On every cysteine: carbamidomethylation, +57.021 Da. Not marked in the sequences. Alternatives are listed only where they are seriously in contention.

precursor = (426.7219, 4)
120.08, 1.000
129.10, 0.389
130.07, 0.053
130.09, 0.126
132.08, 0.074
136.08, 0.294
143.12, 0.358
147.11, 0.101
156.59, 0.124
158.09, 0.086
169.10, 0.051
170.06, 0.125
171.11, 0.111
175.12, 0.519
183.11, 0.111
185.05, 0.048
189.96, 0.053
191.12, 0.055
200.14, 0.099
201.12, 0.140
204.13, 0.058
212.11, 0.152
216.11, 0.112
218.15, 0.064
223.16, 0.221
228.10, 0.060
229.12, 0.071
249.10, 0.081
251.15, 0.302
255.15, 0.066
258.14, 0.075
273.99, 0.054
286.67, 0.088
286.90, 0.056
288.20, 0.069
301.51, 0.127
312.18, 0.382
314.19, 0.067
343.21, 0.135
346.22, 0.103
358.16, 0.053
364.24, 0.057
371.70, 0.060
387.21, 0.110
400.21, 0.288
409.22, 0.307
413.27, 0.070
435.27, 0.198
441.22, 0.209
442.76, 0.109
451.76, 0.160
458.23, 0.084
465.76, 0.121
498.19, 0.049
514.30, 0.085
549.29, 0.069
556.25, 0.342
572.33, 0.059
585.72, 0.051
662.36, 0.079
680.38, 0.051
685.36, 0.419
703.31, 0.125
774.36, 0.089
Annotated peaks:
- immonium F, 120.08
- int(GL-CO), 143.12
- y(2)++, 156.59
- y(1)-NH3+, 158.09
- int(GL), 171.11
- y(1)+, 175.12
- y(3)-H2O++, 212.11
- a(2)+, 223.16
- b(2)+, 251.15
- int(SGL), 258.14
- b(5)++, 286.67
- y(2)+, 312.18
- b(3)-H2O+, 346.22
- b(3)+, 364.24
- b(7)-H2O++, 371.70
- b(8)-H2O++, 400.21
- b(8)++, 409.22
- b(4)+, 435.27
- y(3)+, 441.22
- b(9)++, 465.76
- y(4)+, 556.25
- b(5)+, 572.33
- y(5)+, 703.31
- y(6)+, 774.36
Candidate peptides:
1. HLLAHTSGLAFDEHR: 99%
Modified residues: none | Mass error: +2.7 ppm | Matched intensity: 57% | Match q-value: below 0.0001 | From protein: Beta-lactamase family protein (OGH68_10790, A0ABY6I4M3) | Location: 75-89 | Order taken from the database: H1-L2, T6-G8

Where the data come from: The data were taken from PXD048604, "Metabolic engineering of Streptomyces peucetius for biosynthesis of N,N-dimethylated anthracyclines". Species of origin: Streptomyces peucetius subsp. caesius. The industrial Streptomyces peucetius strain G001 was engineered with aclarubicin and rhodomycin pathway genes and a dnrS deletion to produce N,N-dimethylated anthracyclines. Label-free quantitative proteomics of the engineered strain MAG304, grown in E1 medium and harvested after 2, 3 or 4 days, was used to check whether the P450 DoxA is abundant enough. For digestion, trypsin was used. The measurements used Q Exactive HF as the mass spectrometer and HCD for fragmentation.